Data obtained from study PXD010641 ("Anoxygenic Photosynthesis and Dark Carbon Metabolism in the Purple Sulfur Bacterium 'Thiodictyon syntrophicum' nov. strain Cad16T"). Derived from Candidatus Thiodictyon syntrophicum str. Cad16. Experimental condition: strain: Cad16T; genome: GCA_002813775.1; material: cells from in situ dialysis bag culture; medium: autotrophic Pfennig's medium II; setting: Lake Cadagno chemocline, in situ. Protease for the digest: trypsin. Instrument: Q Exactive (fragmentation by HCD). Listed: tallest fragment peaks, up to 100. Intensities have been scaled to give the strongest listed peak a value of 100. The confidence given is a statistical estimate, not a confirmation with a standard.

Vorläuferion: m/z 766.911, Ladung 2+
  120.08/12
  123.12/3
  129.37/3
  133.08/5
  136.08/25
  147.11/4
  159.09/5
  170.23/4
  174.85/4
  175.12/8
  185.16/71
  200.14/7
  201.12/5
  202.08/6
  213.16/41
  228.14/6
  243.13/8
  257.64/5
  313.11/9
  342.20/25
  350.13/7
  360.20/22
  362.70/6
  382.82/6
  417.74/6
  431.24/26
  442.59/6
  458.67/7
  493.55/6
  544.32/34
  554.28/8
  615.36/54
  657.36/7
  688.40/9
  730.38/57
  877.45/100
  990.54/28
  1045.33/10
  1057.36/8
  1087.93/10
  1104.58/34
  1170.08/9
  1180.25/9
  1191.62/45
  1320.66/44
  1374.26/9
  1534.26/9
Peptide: VLESNLFDALAGQR, confident, 99%
PTMs: none
Matched intensity: 76%
Cleavages seen: 11 of 13
Protein match: Ribosomal protein uL3 glutamine methyltransferase (prmB, A0A2K8UAJ9)
Protein positions: 183-196
Observed mass: 1531.807 Da
Ions assigned: y8 877.45, a2 185.16, y7 730.38, y6 615.36, y11 1191.62, y12 1320.66, b2 213.16, y10 1104.58, y5 544.32, y9 990.54, y4 431.24, b3 342.20, y3 360.20, imm. F 120.08, y1 175.12, internal LE 243.13, internal NL-CO 200.14, internal NL 228.14, internal SN 202.08